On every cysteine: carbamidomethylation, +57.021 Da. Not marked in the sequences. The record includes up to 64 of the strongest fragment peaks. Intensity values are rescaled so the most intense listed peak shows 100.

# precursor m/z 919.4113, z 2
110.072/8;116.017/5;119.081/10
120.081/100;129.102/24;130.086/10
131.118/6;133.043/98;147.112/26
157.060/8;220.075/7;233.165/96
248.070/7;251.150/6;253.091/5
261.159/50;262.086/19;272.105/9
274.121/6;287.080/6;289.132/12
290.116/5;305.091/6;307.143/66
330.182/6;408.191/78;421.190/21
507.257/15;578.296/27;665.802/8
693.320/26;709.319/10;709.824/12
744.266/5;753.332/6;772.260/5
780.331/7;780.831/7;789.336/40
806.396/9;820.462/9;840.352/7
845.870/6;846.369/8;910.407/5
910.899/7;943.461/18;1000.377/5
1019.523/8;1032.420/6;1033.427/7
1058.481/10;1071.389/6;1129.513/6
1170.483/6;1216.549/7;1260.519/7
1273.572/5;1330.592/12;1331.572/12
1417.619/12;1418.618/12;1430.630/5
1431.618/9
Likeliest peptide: FLCSGGSADHIDAVTCK
How sure: 0.99
Modified residues: only the fixed ones; Elemental formula: C76H120N22O27S2; Monoisotopic mass: 1836.8135 Da; Error: -2.9 ppm; Protein: C3/C5 convertase (si:ch1073-280e3.1, A0A1S3NRD5); Location: 721-737; Organism: Salmo salar; Precursor neutral mass: 1836.808 Da; Stretches of unproven order: none
Identified fragments:
immonium H 110.072
immonium F 120.081
y1-H2O 129.102
y1-NH3 130.086
immonium C(cam) 133.043
y1 147.112
int. CS-CO 220.075
a2 233.165
int. CS 248.070
int. HI 251.150
int. DH 253.091
b2 261.159
int. TC 262.086
int. LC 274.121
int. CSG-H2O 287.080
y2-H2O 289.132
y2-NH3 290.116
int. CSG 305.091
y2 307.143
y3 408.191
b3 421.190
y4 507.257
y5 578.296
y13++ 665.802
y6 693.320
y14++ 709.319
y14++ iso1 709.824
b8 780.331
y15-NH3++ 780.831
y15++ 789.336
y7 806.396
y16++ 845.870
b16++ 846.369
p-H2O++ 910.407
p-NH3++ 910.899
y8 943.461
b10 1032.420
b10 iso1 1033.427
y9 1058.481
y10 1129.513
y11 1216.549
b12 1260.519
y12 1273.572
y13 1330.592
b13 1331.572
y14 1417.619
y14 iso1 1418.618
b14 1430.630

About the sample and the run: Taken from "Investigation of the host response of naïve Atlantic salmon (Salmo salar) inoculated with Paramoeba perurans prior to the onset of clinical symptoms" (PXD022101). Organism(s): Salmo salar. Sample conditions: material: blood serum. Cleaved with trypsin. The instrument was Q Exactive, and the fragmentation method was HCD.